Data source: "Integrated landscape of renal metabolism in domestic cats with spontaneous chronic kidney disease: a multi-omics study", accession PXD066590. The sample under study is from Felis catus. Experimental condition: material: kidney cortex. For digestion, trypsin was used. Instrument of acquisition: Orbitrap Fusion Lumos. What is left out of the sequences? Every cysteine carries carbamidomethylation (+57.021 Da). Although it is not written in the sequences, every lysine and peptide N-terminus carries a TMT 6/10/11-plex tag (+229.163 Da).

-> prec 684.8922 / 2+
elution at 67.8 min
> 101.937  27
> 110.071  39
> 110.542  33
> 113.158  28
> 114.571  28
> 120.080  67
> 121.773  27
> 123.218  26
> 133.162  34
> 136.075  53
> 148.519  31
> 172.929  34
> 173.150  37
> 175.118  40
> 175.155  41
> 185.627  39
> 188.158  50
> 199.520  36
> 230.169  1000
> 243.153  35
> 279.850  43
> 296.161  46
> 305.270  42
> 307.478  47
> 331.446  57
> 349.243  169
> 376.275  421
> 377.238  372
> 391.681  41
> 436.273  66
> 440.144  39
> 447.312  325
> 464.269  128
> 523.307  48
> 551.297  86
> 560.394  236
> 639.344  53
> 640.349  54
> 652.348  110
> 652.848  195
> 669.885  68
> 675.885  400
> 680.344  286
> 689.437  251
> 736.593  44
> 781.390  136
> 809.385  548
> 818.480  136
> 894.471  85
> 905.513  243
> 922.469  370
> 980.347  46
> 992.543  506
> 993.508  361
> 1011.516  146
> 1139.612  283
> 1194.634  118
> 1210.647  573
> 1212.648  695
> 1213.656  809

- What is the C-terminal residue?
  K, that is, lysine.

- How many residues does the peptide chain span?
  Residue count: 8.

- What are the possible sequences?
  FSSEELAK
ID confidence: secure

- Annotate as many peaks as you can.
  120.080 imm(F)
230.169 intact tag
349.243 a1+
376.275 y1+
377.238 b1+
436.273 a2+
447.312 y2+
464.269 b2+
523.307 a3+
551.297 b3+
560.394 y3+
652.348 a4+
675.885 parent-H2O++
680.344 b4+
689.437 y4+
781.390 a5+
809.385 b5+
818.480 y5+
894.471 a6+
905.513 y6+
922.469 b6+
992.543 y7+
993.508 b7+

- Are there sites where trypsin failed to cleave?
  There are none.